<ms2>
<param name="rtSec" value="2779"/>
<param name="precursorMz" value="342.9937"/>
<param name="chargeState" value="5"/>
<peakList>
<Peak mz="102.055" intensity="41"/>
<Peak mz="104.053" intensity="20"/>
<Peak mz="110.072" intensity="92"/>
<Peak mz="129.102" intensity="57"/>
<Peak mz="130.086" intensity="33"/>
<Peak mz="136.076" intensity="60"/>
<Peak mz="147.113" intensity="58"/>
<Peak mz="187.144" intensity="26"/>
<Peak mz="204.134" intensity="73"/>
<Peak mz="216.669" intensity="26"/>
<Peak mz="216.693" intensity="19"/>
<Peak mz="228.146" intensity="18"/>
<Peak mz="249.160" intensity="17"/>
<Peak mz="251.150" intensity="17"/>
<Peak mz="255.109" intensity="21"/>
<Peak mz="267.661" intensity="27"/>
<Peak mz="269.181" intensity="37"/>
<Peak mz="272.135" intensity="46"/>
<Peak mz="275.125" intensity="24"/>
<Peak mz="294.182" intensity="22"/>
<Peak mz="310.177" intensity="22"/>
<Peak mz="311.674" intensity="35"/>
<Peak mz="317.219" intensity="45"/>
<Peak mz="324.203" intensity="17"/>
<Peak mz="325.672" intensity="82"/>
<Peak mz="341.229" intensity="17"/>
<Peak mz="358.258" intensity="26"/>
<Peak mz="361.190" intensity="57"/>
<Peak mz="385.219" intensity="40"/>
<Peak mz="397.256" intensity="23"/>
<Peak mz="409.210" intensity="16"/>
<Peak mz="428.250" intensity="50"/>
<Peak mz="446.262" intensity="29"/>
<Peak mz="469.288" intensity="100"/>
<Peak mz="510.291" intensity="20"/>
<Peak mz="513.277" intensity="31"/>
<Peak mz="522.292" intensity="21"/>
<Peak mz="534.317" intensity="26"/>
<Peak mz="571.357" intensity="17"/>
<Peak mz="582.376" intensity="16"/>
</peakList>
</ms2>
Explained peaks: y1 +K 147.113; y3 +HL 397.256; y4 +H 534.317; y4 2+ 267.661; y5 2+ +I 324.203; b2 +DR 272.135; b3 +I 385.219; b4 +Q 513.277; b5 2+ +H 325.672; b6 2+ +A 361.190; y1-H2O 129.102; y1-NH3 130.086; b2-NH3 255.109; IH internal 251.150; HH internal 275.125; Imm-E 102.055; Imm-H 110.072
Best candidate: DRIQHALETIHHLK
Estimated confidence: very strong
Modified residues: none | Elemental formula: C75H123N25O21 | Calculated mass: 1709.9325 Da | Precursor mass error: -0.2 ppm | Cleavages seen: 9 of 13 | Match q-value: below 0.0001 | From protein: DmX-like protein 2 (Dmxl2, Q8BPN8) | Residues: 303-316 | Taxon: Mus musculus | Order not fixed by the main ion series: D1-R2, L7-T9, H12-L13

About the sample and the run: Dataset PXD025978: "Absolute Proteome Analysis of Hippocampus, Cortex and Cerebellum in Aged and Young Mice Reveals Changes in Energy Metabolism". Source organism: Mus musculus. Enzyme used for proteolysis: trypsin. Spectra were acquired by HCD fragmentation; the instrument was Q Exactive HF.